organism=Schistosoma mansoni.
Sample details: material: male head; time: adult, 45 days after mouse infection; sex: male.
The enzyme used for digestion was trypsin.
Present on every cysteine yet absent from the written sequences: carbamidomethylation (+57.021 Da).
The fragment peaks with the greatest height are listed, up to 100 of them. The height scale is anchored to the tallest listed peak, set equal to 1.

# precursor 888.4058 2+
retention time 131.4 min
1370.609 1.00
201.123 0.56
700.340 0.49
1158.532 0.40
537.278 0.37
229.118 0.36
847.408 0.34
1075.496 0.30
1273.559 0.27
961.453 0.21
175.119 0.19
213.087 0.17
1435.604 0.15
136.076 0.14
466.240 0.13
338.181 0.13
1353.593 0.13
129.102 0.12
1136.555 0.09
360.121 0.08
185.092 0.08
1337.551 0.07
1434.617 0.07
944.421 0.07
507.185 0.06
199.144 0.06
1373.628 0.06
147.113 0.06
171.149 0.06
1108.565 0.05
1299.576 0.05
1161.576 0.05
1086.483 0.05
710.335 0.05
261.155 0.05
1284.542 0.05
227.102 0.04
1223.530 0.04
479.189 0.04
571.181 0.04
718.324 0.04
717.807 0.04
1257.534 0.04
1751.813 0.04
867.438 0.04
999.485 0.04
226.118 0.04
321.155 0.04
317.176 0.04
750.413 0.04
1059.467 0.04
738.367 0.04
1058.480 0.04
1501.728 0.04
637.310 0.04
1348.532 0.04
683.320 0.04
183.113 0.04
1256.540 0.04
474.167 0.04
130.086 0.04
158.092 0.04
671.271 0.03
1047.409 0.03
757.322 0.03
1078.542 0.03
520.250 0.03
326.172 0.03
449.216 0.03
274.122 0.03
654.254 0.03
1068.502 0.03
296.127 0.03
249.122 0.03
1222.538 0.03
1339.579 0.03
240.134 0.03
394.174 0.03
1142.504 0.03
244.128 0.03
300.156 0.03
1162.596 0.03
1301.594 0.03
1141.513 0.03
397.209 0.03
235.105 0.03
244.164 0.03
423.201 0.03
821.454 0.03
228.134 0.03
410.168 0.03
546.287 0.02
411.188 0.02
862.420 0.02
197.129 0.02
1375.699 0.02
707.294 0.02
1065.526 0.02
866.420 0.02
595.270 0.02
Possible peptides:
1) DLIPDM[Oxidation]NNFYAQYR | 0.99
PTMs: oxidation on M6
Monoisotopic mass: 1774.7985 Da
Mass error: -0.8 ppm
Matched intensity: 66%
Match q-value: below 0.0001
From protein: Succinate dehydrogenase [ubiquinone] iron-sulfur subunit, mitochondrial (A0A5K4EI03)
Protein positions: 100-113
Taxon: Schistosoma mansoni
Order not fixed by the main ion series: D1-L2
Fragment assignments: immonium Y = 136.076, y1-NH3 = 158.092, y1 = 175.119, PD-CO internal = 185.092, a2 = 201.123, PD internal = 213.087, b2 = 229.118, YA internal = 235.105, y2-NH3 = 321.155, IPD internal = 326.172, y2 = 338.181, PDM[Oxidation] internal = 360.121, y3-NH3 = 449.216, y3 = 466.240, PDM[Oxidation]N internal = 474.167, y4-NH3 = 520.250, y4 = 537.278, y5 = 700.340, y11++ = 717.807, y6 = 847.408, y7-NH3 = 944.421, y7 = 961.453, y8 = 1075.496, y9-CH4SO = 1158.532, y9 = 1222.538, y10-CH4SO = 1273.559, y10 = 1337.551, y11-CH4SO = 1370.609, y11 = 1434.617